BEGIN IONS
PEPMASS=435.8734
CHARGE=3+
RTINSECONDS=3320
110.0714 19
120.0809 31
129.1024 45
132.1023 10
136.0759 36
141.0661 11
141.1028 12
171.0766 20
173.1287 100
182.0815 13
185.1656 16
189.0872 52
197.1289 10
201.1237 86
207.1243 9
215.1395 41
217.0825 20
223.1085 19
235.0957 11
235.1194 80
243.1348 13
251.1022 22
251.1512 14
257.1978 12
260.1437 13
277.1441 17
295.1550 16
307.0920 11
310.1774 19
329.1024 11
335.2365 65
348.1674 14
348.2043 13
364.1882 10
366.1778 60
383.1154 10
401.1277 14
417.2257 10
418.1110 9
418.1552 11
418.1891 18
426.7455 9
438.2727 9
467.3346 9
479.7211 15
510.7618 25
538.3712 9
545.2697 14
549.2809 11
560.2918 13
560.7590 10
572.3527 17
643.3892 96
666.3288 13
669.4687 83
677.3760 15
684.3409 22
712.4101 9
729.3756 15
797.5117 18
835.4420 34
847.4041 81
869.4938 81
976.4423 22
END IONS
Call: SELEYDMKKY
How sure: 0.99
PTMs: none; Chemical formula: C58H88N12O20S; Theoretical neutral mass: 1304.5959 Da; Mass error: +1.9 ppm; Intensity explained: 19%; Protein match: Condensin-2 complex subunit D3 (NCAPD3, P42695); Protein's organism: Homo sapiens; Order not fixed by the main ion series: S1-E2, D6-M7
Ion assignments:
182.0815	y1 +Y
310.1774	y2 +K
438.2727	y3 +K
684.3409	y5 +DM
847.4041	y6 +Y
976.4423	y7 +E
545.2697	y8^2+ +L
217.0825	b2 +SE
666.3288	y5-H2O
479.7211	y7-H2O^2+
189.0872	a2
136.0759	imm(Y)

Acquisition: Species sampled: Homo sapiens. Prep note: protease digestion skipped. Acquisition instrument: Orbitrap Ascend.